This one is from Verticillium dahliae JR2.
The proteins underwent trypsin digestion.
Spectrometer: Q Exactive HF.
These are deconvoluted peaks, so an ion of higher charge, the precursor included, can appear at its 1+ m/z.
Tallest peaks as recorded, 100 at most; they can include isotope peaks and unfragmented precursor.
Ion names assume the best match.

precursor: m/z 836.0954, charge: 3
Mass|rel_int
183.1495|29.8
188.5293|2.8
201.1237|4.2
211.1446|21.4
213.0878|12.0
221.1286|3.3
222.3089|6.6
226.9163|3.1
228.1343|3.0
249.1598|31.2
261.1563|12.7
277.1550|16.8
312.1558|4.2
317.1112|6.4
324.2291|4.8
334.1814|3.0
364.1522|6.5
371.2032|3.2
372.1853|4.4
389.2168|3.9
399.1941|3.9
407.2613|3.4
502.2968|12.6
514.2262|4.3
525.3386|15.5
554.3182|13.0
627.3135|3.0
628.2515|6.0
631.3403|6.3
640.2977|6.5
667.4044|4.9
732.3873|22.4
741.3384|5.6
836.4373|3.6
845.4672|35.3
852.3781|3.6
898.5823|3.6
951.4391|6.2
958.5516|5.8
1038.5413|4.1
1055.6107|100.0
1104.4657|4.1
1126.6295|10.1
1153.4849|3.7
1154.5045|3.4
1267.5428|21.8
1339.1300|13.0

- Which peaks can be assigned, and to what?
  261.1563 y2+ +NK, 389.2168 y3+ +Q, 502.2968 y4+ +I, 631.3403 y5+ +E, 732.3873 y6+ +T, 845.4672 y7+ +L, 958.5516 y8+ +I, 1055.6107 y9+ +P, 1126.6295 y10+ +A, 277.1550 b2+ +YI, 640.2977 b5+ +TFD, 852.3781 b7+ +PD, 951.4391 b8+ +V, 1153.4849 b10+ +SD, 1267.5428 b11+ +N, 371.2032 y3-H2O+, 372.1853 y3-NH3+, 249.1598 a2+, 183.1495 PI-CO internal, 211.1446 PI internal, 213.0878 DP internal, 228.1343 NL internal, 312.1558 PDV internal, 317.1112 SDN internal, 324.2291 PIL internal, 364.1522 TFD internal, 554.3182 PILTE internal, 628.2515 PDVSDN internal, 667.4044 PILTEI internal

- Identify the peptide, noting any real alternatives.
  YITFDPDVSDNLAPILTEIQNK, probability 99%

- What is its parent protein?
  Uncharacterized protein (BJF96_g3153, A0AA45AP53), residues 40 to 61; number of other genes with the same peptide: 1.

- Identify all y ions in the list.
  y2, y3, y4, y5, y6, y7, y8, y9 and y10.

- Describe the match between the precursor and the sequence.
  The computed m/z is 836.0952; the error is therefore +0.2 ppm.